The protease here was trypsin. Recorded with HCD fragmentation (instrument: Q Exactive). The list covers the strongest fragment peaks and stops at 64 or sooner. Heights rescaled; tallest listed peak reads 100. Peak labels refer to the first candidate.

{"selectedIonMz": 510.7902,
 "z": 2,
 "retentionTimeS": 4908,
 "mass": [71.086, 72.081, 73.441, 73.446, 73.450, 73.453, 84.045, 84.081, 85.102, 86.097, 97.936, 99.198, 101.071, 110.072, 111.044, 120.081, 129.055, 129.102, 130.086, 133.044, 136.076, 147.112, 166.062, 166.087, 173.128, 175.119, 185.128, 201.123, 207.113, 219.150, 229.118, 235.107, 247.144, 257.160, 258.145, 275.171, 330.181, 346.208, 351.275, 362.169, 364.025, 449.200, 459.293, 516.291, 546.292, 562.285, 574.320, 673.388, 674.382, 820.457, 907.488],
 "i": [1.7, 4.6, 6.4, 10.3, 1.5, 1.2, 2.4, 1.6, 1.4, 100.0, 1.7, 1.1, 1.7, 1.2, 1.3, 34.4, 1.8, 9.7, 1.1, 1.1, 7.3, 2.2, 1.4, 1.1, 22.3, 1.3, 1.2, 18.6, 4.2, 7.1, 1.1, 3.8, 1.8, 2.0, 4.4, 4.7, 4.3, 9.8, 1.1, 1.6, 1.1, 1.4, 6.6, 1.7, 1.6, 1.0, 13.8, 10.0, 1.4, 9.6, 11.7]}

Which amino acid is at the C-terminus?
K, that is, lysine.

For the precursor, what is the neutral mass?
1019.566 Da [(m/z − 1.00728) × 2].

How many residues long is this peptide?
It contains 9 residues.

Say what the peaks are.
y1 +K 147.112
y2 +Q 275.171
y3 +A 346.208
y4 +I 459.293
y5 +D 574.320
y6 +V 673.388
y7 +F 820.457
y8 +S 907.488
b2 +IS 201.123
b5 +FVD 562.285
y1-H2O 129.102
y1-NH3 130.086
y2-H2O 257.160
y2-NH3 258.145
b3-H2O 330.181
a2 173.128
int IA 185.128
int SF-CO 207.113
int FV-CO 219.150
int DI 229.118
int SF 235.107
int FV 247.144
int FVD 362.169
int SFVD 449.200
imm(V) 72.081
imm(Q-NH3) 84.045
imm(K-NH3) 84.081
imm(L/I) 86.097
imm(Q) 101.071
imm(F) 120.081

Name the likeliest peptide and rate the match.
{"ISFVDIAQK": 0.99}

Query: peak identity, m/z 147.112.
The ion y1 accounts for m/z 147.112: the last residue (K), charge 1+.

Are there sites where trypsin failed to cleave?
No missed sites.

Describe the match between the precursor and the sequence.
Calculated m/z 510.7898 implies an error of +0.7 ppm.